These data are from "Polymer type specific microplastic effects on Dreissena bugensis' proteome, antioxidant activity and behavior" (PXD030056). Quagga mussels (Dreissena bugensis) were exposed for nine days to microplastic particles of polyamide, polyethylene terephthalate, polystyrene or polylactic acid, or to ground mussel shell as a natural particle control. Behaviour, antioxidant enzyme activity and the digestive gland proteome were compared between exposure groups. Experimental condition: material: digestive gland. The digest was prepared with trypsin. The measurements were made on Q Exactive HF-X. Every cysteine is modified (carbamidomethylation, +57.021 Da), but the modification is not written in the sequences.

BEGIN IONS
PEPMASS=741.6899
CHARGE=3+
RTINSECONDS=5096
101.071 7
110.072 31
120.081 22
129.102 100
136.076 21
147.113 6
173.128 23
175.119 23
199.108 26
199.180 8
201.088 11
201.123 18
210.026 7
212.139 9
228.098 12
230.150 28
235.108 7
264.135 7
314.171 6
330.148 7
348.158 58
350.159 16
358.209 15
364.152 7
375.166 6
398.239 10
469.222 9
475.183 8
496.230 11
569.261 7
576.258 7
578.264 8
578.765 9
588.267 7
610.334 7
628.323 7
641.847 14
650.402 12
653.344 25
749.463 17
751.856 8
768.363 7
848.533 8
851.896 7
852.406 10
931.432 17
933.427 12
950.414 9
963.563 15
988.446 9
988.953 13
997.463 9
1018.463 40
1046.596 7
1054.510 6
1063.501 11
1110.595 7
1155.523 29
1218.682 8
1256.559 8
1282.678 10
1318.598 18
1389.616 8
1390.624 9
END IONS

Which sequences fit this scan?
TKQYAELAYHSYDAIYMR (99%)

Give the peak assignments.
* 1018.46 = y(8)
* 110.07 = Imm-H
* 1155.52 = y(9)
* 230.15 = b(2)
* 653.34 = y(5)
* 175.12 = y(1)
* 136.08 = Imm-Y
* 1318.60 = y(10)
* 931.43 = y(7)
* 358.21 = b(3)
* 988.95 = y(16)-17^2
* 933.43 = y(15)^2
* 997.46 = y(16)^2
* 988.45 = y(16)-18^2
* 469.22 = y(3)
* 212.14 = b(2)-18
* 578.77 = y(9)^2+i
* 1390.62 = y(11)+i
* 1389.62 = y(11)
* 578.26 = y(9)^2
* 751.86 = y(12)^2
* 851.90 = y(14)^2
* 101.07 = Imm-Q
* 768.36 = y(6)
* 364.15 = internal-YAE
* 569.26 = y(9)-18^2
* 314.17 = internal-AEL
Probably co-isolated: TVTAM[+15.9949]DVVYALKR [z=2] - b(2) 201.12, y(6) 749.46, y(7) 848.53, y(8) 963.56, y(9) 1110.60, y(11) 1282.68